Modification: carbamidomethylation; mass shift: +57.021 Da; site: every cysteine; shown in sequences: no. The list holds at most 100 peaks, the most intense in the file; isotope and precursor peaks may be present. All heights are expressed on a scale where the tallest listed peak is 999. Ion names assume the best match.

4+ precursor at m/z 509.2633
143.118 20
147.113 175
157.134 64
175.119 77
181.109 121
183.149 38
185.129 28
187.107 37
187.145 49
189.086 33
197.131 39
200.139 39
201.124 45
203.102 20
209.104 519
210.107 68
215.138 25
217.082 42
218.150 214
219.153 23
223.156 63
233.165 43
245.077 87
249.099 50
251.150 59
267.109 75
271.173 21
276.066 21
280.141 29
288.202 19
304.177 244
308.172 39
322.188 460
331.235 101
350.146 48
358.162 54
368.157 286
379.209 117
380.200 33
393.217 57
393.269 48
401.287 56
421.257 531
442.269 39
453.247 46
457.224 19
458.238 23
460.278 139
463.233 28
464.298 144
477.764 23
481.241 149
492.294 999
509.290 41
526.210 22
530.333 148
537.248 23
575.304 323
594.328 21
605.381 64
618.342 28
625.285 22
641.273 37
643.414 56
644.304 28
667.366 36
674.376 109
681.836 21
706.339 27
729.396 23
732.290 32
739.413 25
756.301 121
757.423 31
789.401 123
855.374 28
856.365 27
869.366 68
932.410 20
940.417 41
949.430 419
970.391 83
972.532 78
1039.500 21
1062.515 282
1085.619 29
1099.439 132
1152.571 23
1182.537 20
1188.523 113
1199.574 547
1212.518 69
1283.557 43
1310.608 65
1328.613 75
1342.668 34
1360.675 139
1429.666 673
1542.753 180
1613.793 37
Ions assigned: y1 (147.113), y2 (218.150), y3 (331.235), y4 (460.278), y5 (575.304), y6 (674.376), y7 (789.401), y8 (949.430), y9 (1062.515), y10 (1199.574), y11 (1328.613), y12 (1429.666), y13 (1542.753), y14 (1613.793), b2 (209.104), b3 (322.188), b4 (421.257), b5 (492.294), b6 (605.381), b9 (972.532), b10 (1085.619), b12 (1360.675), y2-H2O (200.139), y2-NH3 (201.124), y4-H2O (442.269), y8-NH3 (932.410), y11-H2O (1310.608), b3-H2O (304.177), b9-H2O++ (477.764), b12-H2O (1342.668), a2 (181.109), a5 (464.298), int(AI-CO) (157.134), int(AI) (185.129), int(IT-CO) (187.145), int(IT) (215.138), int(DE-CO) (217.082), int(HI-CO) (223.156), int(DE) (245.077), int(EH-H2O) (249.099), int(HI) (251.150), int(EH) (267.109), int(CD) (276.066), int(TEH-H2O) (350.146), int(DEL) (358.162), int(TEH) (368.157), int(ITEH) (481.241), int(HICD) (526.210), b2 isotope (210.107), y2 isotope (219.153)
Assignment: HAIVAITEHICDVDELAK
How sure: confident, 99%
Competing matches: -
Modifications: only the fixed ones
Calculated monoisotopic mass: 2033.0252 Da
Share of listed intensity explained: 79%
Bonds covered: 16 of 17
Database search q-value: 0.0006
Measured neutral mass: 2033.024 Da

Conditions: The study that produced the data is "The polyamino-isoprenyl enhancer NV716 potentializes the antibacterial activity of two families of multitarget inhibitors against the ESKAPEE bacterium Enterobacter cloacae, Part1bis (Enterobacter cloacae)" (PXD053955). Source organism: Enterobacter cloacae. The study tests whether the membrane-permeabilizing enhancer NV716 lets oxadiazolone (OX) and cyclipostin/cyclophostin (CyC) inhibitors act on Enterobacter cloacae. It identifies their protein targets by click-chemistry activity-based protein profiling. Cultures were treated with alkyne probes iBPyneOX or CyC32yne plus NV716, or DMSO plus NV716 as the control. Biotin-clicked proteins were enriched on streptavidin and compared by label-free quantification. Recorded for this sample: strain: ATCC 23355; material: cell lysate; extract: streptavidin enrichment of click-labelled proteins. Digestion was done with trypsin. The instrument in this experiment was Q Exactive Plus. Multiply charged fragments may be listed at their singly charged m/z, since the data were charge-deconvoluted.